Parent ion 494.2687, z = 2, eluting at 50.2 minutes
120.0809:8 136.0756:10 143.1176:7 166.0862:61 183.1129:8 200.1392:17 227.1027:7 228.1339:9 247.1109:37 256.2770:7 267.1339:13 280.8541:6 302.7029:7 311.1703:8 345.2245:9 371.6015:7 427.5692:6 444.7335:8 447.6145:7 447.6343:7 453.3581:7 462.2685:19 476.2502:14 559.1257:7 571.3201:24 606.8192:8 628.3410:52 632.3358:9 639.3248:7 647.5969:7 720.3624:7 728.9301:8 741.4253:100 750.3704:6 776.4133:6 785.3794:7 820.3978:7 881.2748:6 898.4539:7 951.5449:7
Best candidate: VM[Oxidation]LGPEVAR, near certain, 99%
Molecular formula: C42H74N12O13S; Calculated mass: 986.5219 Da; Precursor mass error: +1.0 ppm; Cleavages seen: 5 of 8; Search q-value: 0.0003; Taxon: Chlamydomonas reinhardtii; Stretches of unproven order: P5-E6, V7-R9
Peak annotations:
ion	m/z
b2-CH4SO	183.1129
int PE	227.1027
b2	247.1109
y3	345.2245
y8^2	444.7335
parent-CH4SO^2	462.2685
y5	571.3201
y6	628.3410
y7	741.4253

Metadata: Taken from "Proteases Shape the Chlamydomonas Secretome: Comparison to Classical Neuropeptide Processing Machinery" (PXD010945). Sample source (organism): Chlamydomonas reinhardtii. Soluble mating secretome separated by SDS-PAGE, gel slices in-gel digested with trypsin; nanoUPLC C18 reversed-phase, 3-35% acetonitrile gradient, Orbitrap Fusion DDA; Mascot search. Sample conditions: material: soluble secretome of mating gametes; extract: SDS-PAGE gel slice, tryptic digest. Enzyme: trypsin. The mass spectrometer was Orbitrap Fusion.